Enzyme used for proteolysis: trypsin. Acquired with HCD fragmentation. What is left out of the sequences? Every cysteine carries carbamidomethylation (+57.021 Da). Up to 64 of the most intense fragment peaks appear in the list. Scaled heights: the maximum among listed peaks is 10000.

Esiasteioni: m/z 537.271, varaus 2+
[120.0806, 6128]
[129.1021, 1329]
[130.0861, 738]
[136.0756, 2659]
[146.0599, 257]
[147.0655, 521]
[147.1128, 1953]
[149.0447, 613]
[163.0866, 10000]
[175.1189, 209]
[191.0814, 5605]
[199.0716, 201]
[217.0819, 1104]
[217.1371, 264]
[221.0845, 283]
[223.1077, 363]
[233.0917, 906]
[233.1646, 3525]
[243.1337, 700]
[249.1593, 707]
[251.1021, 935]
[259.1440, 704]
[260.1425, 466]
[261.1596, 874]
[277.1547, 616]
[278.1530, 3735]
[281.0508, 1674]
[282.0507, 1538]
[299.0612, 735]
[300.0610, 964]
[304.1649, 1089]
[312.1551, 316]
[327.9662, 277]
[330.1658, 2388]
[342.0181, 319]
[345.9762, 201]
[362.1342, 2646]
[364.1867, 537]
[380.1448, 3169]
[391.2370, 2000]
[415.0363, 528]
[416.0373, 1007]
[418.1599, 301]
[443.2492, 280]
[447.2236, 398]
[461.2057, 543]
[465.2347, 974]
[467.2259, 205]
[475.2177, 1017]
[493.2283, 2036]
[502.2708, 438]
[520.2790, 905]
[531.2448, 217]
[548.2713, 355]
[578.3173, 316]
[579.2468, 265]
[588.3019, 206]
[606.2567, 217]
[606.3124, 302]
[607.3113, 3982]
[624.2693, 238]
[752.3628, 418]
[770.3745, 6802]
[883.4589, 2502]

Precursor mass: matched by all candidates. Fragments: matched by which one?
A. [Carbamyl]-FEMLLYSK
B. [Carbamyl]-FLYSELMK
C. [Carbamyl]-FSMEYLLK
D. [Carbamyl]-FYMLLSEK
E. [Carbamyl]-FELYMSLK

Final answer: B, [Carbamyl]-FLYSELMK. Matches among the b and y ions: 3 for A, 10 for B, 3 for C, 3 for D and 3 for E.

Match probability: 0.99
Matched peaks: 163.0866 is a1+, 770.3745 is y6+, 120.0806 is imm. F, 191.0814 is b1+, 607.3113 is y5+, 278.1530 is y2+, 380.1448 is YSE internal, 136.0756 is imm. Y, 362.1342 is YSE-H2O internal, 883.4589 is y7+, 330.1658 is SEL internal, 493.2283 is LYSE internal, 391.2370 is y3+, 147.1128 is y1+, 129.1021 is y1-H2O+, 217.0819 is SE internal, 304.1649 is b2+, 251.1021 is YS internal, 233.0917 is YS-H2O internal, 520.2790 is y4+, 130.0861 is y1-NH3+, 249.1593 is LY-CO internal, 243.1337 is EL internal, 277.1547 is LY internal, 461.2057 is SELM internal, 364.1867 is LYS internal, 260.1425 is y2-H2O+, 502.2708 is y4-H2O+, 752.3628 is y6-H2O+, 223.1077 is YS-CO internal, 312.1551 is SEL-H2O internal, 467.2259 is b3+, 199.0716 is SE-H2O internal